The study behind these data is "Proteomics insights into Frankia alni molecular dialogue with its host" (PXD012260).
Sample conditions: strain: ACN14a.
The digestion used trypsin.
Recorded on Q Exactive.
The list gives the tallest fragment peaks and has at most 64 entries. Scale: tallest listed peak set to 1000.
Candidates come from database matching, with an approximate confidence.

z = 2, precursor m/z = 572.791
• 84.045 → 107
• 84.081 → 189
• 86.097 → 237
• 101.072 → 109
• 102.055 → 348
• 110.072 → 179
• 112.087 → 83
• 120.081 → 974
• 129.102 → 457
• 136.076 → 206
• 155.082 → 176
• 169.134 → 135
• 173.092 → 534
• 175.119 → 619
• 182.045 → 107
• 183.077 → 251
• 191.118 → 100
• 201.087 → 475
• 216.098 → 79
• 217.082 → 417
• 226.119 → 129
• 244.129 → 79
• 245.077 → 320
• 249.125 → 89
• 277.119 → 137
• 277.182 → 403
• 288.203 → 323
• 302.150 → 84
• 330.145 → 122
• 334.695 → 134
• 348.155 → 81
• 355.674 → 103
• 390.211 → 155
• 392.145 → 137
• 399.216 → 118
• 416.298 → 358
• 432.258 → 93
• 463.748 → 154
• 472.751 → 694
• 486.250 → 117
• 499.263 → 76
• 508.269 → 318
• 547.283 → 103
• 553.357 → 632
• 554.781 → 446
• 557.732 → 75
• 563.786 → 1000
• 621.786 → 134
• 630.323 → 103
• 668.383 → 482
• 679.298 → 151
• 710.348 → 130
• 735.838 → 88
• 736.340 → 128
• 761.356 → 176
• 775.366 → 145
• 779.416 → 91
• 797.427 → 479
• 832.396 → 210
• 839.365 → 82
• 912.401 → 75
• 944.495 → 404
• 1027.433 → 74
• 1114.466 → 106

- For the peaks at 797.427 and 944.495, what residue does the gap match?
  The residue matching the gap of 147.068 is phenylalanine (F), residue mass 147.068.

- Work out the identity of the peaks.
  175.119 → y1 +R
288.203 → y2 +L
416.298 → y3 +K
553.357 → y4 +H
277.182 → y4(2+)
668.383 → y5 +D
334.695 → y5(2+)
797.427 → y6 +E
399.216 → y6(2+)
944.495 → y7 +F
472.751 → y7(2+)
508.269 → y8(2+) +A
201.087 → b2 +EA
348.155 → b3 +F
779.416 → y6-18
390.211 → y6-18(2+)
463.748 → y7-18(2+)
499.263 → y8-18(2+)
183.077 → b2-18
330.145 → b3-18
839.365 → b7-18
102.055 → a1
173.092 → a2
563.786 → precursor-18(2+)
217.082 → ED-28 internal
245.077 → ED internal
249.125 → FE-28 internal
277.119 → FE internal
392.145 → FED internal
84.045 → E-18 immonium
84.081 → K-17 immonium
86.097 → L/I immonium
110.072 → H immonium
112.087 → R-17 immonium
120.081 → F immonium

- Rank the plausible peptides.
  1. EAFEDHKLR, probability 99%

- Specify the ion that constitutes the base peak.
  The peak at m/z 563.786 comes from precursor-18(2+), that is, the whole peptide after loss of water.

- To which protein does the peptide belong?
  Transcriptional regulatory protein (FRAAL0653, Q0RSX7), residues 25 to 33.